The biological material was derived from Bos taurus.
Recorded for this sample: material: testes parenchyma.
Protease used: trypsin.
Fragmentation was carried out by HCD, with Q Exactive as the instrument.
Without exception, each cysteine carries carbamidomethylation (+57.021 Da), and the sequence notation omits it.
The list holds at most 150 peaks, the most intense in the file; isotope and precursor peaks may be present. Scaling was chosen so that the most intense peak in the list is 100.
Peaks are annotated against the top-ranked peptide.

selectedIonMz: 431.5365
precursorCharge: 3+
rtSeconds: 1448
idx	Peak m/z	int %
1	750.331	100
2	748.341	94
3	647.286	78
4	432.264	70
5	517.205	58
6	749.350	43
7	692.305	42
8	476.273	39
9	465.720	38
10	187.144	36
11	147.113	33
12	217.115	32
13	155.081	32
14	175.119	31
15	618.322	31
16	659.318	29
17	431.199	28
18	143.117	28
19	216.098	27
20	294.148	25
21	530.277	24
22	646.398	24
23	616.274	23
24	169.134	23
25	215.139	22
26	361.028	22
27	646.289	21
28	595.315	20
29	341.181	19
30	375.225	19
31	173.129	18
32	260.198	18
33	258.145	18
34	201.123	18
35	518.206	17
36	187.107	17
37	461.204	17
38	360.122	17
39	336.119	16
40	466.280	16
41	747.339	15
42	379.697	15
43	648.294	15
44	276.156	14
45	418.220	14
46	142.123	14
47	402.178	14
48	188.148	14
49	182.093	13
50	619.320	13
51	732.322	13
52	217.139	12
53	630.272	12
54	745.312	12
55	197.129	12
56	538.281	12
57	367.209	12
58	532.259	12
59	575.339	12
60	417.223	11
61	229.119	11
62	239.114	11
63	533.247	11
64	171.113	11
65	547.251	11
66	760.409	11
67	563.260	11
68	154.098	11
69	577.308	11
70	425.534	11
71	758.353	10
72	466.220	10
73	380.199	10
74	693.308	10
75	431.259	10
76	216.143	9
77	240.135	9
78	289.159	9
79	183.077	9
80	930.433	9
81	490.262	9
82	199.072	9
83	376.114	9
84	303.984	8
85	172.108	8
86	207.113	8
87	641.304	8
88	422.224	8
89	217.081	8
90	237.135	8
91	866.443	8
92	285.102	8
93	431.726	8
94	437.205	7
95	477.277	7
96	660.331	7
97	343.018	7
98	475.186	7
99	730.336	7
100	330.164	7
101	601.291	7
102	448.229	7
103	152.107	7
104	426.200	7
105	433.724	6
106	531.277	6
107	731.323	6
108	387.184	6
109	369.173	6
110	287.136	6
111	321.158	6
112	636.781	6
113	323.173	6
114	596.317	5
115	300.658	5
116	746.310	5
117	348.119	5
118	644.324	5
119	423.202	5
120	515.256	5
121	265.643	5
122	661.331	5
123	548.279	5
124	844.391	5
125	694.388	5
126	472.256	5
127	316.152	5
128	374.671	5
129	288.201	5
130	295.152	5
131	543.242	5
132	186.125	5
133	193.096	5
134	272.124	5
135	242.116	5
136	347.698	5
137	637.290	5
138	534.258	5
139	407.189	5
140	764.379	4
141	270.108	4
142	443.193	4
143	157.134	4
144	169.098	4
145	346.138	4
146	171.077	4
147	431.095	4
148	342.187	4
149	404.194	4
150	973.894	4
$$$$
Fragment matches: 517.205: b5-18, 465.720: y8(2+), 147.113: y1, 659.318: y5, 294.148: y2, 530.277: y4, 616.274: b6-18, 518.206: b5-18+i, 336.119: internal-YGD, 466.280: y4-64, 379.697: y6(2+), 402.178: b4-18, 182.093: b2-18, 745.312: b7-18, 367.209: y3-64, 547.251: y9(2+), 425.534: p-18(3+), 466.220: y8(2+)+i, 380.199: y6(2+)+i, 183.077: b2-17, 930.433: y8, 172.108: a2, 641.304: y5-18, 437.205: y7(2+), 330.164: y5(2+), 433.724: y8-64(2+), 531.277: y4+i, 321.158: y5-18(2+), 746.310: b7-18+i, 515.256: y9-64(2+), 265.643: y4(2+), 844.391: b8-18, 694.388: y6-64, 295.152: y2+i, 272.124: internal-GDV, 347.698: y6-64(2+), 346.138: b3-17
Match: QAYGDVEVHM(ox)K (confidence 0.99)
Formula: C55H85N15O19S; Theoretical neutral mass: 1291.5867 Da; Error: +0.8 ppm; Bonds covered: 8 of 10